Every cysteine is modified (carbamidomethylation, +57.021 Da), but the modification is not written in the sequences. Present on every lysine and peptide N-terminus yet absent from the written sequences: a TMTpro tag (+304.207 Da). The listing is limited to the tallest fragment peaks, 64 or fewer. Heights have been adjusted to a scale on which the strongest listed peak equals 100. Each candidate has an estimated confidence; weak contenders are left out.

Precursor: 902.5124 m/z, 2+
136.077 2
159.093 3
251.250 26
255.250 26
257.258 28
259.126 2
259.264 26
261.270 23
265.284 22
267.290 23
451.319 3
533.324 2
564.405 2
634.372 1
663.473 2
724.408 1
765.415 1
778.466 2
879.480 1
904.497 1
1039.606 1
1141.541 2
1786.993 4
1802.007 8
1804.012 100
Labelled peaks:
y_1 451.32
y_2 564.41
y_3 663.47
y_6 1039.61
b_2 533.32
b_3 634.37
b_4 765.42
b_7 1141.54
prec 1804.01
Potential peptides:
#1 LDTMNFDVIK, 90%
Formula: C69[13C]14H136N14[15N]4O23S; Mass error: +0.3 ppm; Matched intensity: 36%; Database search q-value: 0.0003; Specificity: one end was not made by the enzyme; Stretches of unproven order: L1-D2, N5-D7

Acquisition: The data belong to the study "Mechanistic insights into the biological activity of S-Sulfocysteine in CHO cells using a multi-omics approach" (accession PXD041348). The sample material stems from Cricetulus griseus. Recorded for this sample: run type: fraction series; strain: CHO-K1 GS; material: cells; extract: tryptic peptides, high pH reversed-phase fraction; fraction: fraction 3. Enzymatic digestion was performed using trypsin. Spectra were acquired on timsTOF Pro.